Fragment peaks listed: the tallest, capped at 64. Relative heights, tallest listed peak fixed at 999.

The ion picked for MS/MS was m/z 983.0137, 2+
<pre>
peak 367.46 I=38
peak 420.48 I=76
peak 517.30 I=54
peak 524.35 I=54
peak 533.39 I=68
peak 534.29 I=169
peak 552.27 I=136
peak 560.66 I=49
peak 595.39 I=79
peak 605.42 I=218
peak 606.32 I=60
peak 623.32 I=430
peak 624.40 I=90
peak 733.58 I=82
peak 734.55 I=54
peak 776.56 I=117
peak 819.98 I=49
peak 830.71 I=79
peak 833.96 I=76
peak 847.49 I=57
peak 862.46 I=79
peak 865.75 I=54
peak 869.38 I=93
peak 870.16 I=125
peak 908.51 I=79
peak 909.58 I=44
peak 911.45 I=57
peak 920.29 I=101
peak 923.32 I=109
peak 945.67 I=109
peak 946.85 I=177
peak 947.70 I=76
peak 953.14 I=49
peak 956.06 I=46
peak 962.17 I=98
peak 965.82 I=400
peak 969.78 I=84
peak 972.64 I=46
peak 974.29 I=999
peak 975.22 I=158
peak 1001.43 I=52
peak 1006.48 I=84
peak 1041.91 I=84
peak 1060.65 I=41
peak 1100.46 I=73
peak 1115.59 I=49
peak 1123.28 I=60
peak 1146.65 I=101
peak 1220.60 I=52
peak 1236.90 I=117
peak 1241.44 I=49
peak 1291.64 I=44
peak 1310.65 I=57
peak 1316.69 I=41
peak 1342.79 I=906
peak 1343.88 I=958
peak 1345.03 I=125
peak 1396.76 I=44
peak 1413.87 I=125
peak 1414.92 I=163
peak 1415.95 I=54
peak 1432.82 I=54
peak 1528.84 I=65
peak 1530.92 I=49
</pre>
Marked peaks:
- 533.39: y4
- 733.58: y6
- 847.49: y7
- 1146.65: y10
- 1342.79: y12
- 1413.87: y13
- 869.38: y16(2+)
- 552.27: b5
- 623.32: b6
- 1432.82: b14
- 1396.76: y13-NH3
- 534.29: b5-H2O
- 605.42: b6-H2O
- 1414.92: b14-H2O
- 1528.84: b15-H2O
- 524.35: a5
- 595.39: a6
- 974.29: parent-H2O(2+)
- 624.40: b6 M+1
- 1343.88: y12 M+1
- 1415.95: b14-H2O M+1
What it could be:
1. EVADHAPVSIVNSINPFR, fairly confident
PTMs: none | Formula: C87H137N25O27 | Calculated mass: 1964.0116 Da | Precursor error: +0.6 ppm | Intensity explained: 58% | Bond coverage: 7 of 17 | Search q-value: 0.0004

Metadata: The study's record names Bathymodiolus thermophilus and Bathymodiolus azoricus. Sample conditions: material: gill tissue. Cleaved with trypsin. MS2 resolution: low (0.5 m/z tolerance).